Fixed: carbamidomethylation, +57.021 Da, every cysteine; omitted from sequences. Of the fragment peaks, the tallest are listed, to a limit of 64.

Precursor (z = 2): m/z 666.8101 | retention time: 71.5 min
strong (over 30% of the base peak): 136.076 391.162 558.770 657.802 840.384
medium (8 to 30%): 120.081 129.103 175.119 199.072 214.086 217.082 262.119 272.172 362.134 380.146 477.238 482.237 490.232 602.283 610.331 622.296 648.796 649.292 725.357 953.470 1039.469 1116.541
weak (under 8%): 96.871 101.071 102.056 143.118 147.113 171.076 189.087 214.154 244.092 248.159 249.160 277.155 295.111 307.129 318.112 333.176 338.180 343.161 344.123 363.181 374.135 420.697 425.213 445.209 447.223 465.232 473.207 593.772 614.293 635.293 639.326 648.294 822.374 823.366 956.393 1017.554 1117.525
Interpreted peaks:
a1: 102.056
imm. Y: 136.076
y1: 175.119
a2: 189.087
b2-H2O: 199.072
b2: 217.082
int YI-CO: 249.160
int YI: 277.155
y2: 338.180
b3-H2O: 362.134
y6²⁺: 363.181
b3: 380.146
y7²⁺: 420.697
y3: 425.213
y8²⁺: 477.238
y4: 482.237
y9²⁺: 558.770
y10-NH3²⁺: 593.772
y10²⁺: 602.283
y5: 610.331
precursor-H2O²⁺: 657.802
y6: 725.357
y7-H2O: 822.374
y7-NH3: 823.366
y7: 840.384
y8: 953.470
y9: 1116.541
First choice: ESYIDDKGSYR (99%)
Mass error: +4.7 ppm; Matched intensity: 63%; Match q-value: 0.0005; Order not shown by the fragments: none

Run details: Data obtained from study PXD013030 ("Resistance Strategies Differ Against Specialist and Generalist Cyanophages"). For digestion, trypsin was used. The mass spectrometer used was Q Exactive, with HCD as the fragmentation method.